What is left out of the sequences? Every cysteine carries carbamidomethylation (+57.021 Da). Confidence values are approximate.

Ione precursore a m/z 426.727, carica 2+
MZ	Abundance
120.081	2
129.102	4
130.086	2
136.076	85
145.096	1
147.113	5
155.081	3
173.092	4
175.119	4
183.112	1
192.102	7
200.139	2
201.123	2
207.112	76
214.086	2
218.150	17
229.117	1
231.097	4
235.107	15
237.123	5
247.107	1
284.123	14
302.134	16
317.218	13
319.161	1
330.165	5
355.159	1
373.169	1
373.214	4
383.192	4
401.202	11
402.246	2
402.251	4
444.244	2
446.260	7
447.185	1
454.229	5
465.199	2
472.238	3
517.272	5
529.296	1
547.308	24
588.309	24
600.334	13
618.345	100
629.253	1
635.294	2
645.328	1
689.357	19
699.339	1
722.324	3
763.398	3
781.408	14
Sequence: AYATEVAK [almost certain]
Matched intensity: 80%
Bonds covered: 7 of 7
Precursor neutral mass: 851.439 Da
Specificity: one end was not made by the enzyme
Order not shown by the fragments: none
Peak annotations: y6 618.345, imm(Y) 136.076, a2 207.112, y5 547.308, y2 218.150, internal-ATE 302.134, b2 235.107, internal-ATE-18 284.123, y7 781.408, y3 317.218, y6-18 600.334, internal-ATEV 401.202, y4 446.260, y1 147.113, internal-TEV 330.165, y1-18 129.102, internal-TE 231.097, internal-AT 173.092, internal-AT-18 155.081, y7-18 763.398, y2-18 200.139, y1-17 130.086, y2-17 201.123, internal-YATE 465.199, internal-EV 229.117, y5-18 529.296, internal-AT-28 145.096

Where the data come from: In terms of species, the sample is from Schaalia odontolytica. Experimental condition: material: cell wall; medium: brain heart infusion (BHI) broth; time: 24 h growth; extract: mutanolysin-released cell wall proteins. Digestion enzyme: trypsin. Instrument | Orbitrap Fusion.